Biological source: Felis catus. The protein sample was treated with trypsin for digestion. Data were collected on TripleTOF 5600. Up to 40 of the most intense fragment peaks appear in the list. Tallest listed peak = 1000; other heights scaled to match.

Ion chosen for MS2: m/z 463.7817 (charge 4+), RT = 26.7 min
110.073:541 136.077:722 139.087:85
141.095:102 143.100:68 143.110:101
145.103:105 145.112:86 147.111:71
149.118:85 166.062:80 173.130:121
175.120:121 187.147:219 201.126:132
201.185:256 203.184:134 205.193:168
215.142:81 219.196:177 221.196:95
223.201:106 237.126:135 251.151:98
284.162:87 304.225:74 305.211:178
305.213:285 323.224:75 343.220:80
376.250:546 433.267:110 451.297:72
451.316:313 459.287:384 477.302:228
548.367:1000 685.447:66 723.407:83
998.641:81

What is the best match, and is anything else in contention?
1. [iTRAQ8plex]-ATYTISIIHPK[iTRAQ8plex] - 99%

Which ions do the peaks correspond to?
  110.073 imm H
  136.077 imm Y
  173.130 int IS-CO
  201.126 int IS
  215.142 int TI
  251.151 int IH
  305.213 tag ion
  343.220 y3^2
  376.250 b1
  451.316 y1
  459.287 y9^3
  477.302 b2
  548.367 y2
  723.407 b4-H2O
  998.641 y6

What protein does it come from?
Aminopeptidase (ENPEP, A0ABI7YXB6), residues 236 to 246.

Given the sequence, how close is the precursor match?
By calculation the m/z is 463.7843, which means an error of -5.5 ppm.

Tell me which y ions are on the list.
y1, y2, y3, y6 and y9.